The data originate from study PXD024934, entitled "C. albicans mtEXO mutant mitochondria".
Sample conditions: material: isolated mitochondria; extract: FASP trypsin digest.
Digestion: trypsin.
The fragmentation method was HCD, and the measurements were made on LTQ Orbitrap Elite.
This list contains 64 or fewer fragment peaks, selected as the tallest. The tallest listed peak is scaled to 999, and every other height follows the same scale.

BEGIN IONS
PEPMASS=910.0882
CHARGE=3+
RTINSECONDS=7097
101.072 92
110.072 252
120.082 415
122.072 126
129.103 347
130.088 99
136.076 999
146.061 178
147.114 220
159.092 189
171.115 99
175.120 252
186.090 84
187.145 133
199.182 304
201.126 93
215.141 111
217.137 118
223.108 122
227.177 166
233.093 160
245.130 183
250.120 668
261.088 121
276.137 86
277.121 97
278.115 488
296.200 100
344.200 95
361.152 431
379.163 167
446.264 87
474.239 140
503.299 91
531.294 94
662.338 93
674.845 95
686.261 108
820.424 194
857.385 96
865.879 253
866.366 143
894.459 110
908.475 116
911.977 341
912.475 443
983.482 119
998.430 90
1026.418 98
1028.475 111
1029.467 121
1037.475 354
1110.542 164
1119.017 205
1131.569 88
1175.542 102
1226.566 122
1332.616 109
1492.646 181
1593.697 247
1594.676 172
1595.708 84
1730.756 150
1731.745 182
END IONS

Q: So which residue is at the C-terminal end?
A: Arginine (R)

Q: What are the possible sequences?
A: NYTLYPFVHTC(+57.02)SDFYSTESQLR
Posterior probability: 0.99

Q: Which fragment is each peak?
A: 175.120 = y1, 503.299 = y4, 820.424 = y7, 983.482 = y8, 1332.616 = y11, 1492.646 = y12, 1593.697 = y13, 1730.756 = y14, 865.879 = y14 2+, 1037.475 = y17 2+, 1119.017 = y18 2+, 1175.542 = y19 2+, 278.115 = b2, 379.163 = b3, 998.430 = b16 2+, 1028.475 = y17-H2O 2+, 261.088 = b2-NH3, 361.152 = b3-H2O, 474.239 = b4-H2O, 250.120 = a2, 187.145 = int. TL-CO, 215.141 = int. TL, 217.137 = int. PF-CO, 245.130 = int. PF, 344.200 = int. PFV, 101.072 = imm(Q), 110.072 = imm(H), 120.082 = imm(F), 136.076 = imm(Y), 1731.745 = y14 13C

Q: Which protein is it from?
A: Uncharacterized protein (CAALFM_C109520CA, Q5APE9), residues 277 to 298.

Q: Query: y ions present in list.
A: y1, y4, y7, y8, y11, y12, y13, y14, y17, y18 and y19.

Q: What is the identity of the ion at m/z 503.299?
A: The peak at m/z 503.299 is the ion y4, which here means the last 4 residues (SQLR), charge 1+.